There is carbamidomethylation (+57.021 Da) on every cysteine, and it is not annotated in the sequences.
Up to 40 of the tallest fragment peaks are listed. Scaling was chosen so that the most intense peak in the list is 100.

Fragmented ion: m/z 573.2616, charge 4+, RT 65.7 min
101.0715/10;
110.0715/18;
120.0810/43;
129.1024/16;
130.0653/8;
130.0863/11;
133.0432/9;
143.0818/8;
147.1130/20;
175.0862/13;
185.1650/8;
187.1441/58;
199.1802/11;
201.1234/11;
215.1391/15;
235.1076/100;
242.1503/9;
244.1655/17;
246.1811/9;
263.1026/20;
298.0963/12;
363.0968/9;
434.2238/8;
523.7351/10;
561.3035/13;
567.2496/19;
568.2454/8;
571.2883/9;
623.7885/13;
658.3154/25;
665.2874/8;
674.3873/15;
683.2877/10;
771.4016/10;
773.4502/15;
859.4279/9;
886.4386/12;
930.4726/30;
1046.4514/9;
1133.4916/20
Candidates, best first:
- DFVCHQGTVLSCDISHDATK, probability 0.99
Mods: only the fixed ones | Chemical formula: C95H148N28O34S2 | Precursor error: +0.8 ppm | Matched intensity: 61% | Backbone bonds with an ion: 10 of 19 | Protein match: Apoptotic protease-activating factor 1 (APAF1, O14727) | Observed mass: 2289.017 Da | Residues whose order the peaks leave open: D1-F2, V3-V9, D17-T19
Peak assignments:
a2 235.1076
immonium F 120.0810
y6 658.3154
b2 263.1026
y10 1133.4916
y1 147.1130
y10²⁺ 567.2496
immonium H 110.0715
y1-H2O 129.1024
y11²⁺ 623.7885
internal CH 298.0963
y8 886.4386
internal TV 201.1234
y1-NH3 130.0863
y7 771.4016
immonium Q 101.0715
y9²⁺ 523.7351
y5 571.2883
internal SCD 363.0968
immonium C(cam) 133.0432
y9 1046.4514
y4 434.2238

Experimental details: Species sampled: Homo sapiens. Recorded for this sample: method: Q Exactive, LC-MS/MS. Enzyme used for proteolysis: trypsin. How were the ions fragmented? By HCD.